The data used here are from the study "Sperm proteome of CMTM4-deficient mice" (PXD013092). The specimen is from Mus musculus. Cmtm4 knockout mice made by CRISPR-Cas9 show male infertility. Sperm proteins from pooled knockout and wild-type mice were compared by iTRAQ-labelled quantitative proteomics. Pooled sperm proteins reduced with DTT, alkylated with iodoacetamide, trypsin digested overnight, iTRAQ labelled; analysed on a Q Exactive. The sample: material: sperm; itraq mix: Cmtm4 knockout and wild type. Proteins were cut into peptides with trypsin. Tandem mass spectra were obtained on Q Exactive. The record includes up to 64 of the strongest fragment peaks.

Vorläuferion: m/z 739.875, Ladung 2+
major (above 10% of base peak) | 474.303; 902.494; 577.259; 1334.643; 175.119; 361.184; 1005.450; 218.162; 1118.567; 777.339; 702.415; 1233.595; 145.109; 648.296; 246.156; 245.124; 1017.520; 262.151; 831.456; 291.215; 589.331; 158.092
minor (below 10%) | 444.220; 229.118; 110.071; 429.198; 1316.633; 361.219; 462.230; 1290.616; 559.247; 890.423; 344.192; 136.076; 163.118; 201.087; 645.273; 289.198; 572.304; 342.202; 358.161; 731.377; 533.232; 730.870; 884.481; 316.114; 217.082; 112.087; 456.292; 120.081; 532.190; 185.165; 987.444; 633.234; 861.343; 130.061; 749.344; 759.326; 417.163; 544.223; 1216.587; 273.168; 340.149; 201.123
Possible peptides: {"(itraq4)-TDTDAELDLVSR": 0.99}
PTMs: an iTRAQ 4-plex tag on the N-terminus | Formula: C58[13C]3H103N16[15N]O25 | Calculated mass: 1477.7382 Da | Share of listed intensity explained: 84% | Bond coverage: 11 of 11 | Protein match: C-1-tetrahydrofolate synthase, cytoplasmic (Mthfd1, Q922D8) | Location: 761-772 | Protein's organism: Mus musculus | Neutral mass: 1477.735 Da | Residues whose order the peaks leave open: none
Ions assigned: 175.119 y1, 262.151 y2, 361.219 y3, 474.303 y4, 589.331 y5, 702.415 y6, 831.456 y7, 902.494 y8, 1017.520 y9, 1118.567 y10, 1233.595 y11, 246.156 b1, 361.184 b2, 462.230 b3, 577.259 b4, 648.296 b5, 777.339 b6, 890.423 b7, 1005.450 b8, 158.092 y1-NH3, 245.124 y2-NH3, 344.192 y3-NH3, 456.292 y4-H2O, 572.304 y5-NH3, 884.481 y8-H2O, 444.220 b3-H2O, 559.247 b4-H2O, 759.326 b6-H2O, 987.444 b8-H2O, 218.162 a1, 749.344 a6, 730.870 parent-H2O²⁺, 201.087 internal AE, 201.123 internal LD-CO, 217.082 internal DT, 229.118 internal LD, 316.114 internal DAE, 340.149 internal ELD-H2O, 342.202 internal LDL, 358.161 internal ELD, 417.163 internal TDAE, 429.198 internal DAEL, 112.087 Imm-R-NH3, 145.109 whole tag, 731.377 parent-H2O²⁺+i